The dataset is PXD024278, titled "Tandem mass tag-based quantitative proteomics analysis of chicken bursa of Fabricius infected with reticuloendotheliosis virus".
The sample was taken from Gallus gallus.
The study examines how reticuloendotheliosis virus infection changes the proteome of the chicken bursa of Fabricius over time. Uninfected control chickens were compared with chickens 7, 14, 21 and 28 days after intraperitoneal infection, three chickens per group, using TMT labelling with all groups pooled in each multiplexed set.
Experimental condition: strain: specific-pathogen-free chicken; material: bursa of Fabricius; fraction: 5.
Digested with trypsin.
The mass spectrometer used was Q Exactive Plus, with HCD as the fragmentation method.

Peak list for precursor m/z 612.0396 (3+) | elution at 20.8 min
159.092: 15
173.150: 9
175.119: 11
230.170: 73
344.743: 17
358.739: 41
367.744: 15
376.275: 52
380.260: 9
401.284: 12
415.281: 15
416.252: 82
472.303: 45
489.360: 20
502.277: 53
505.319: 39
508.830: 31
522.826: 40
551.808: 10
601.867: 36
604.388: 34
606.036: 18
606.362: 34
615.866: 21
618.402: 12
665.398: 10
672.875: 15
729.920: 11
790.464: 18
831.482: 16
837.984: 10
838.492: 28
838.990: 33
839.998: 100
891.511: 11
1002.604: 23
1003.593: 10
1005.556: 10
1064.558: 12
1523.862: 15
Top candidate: (+229.16)-K(+229.16)EINTWVEK(+229.16) - very strong
Elemental formula: C76[13C]12H143N16[15N]3O22
Monoisotopic mass: 1833.0969 Da
Error: +0.1 ppm
Explained intensity: 46%
Residues the ladder does not order: K1-E2
Matched peaks: 376.28 = y1, 505.32 = y2, 604.39 = y3, 790.46 = y4, 891.51 = y5, 1005.56 = y6, 358.74 = b2^2+, 415.28 = b3^2+, 472.30 = b4^2+, 522.83 = b5^2+, 615.87 = b6^2+, 665.40 = b7^2+, 729.92 = b8^2+, 606.04 = p-H2O^3+, 606.36 = p-NH3^3+, 159.09 = imm W, 230.17 = tag ion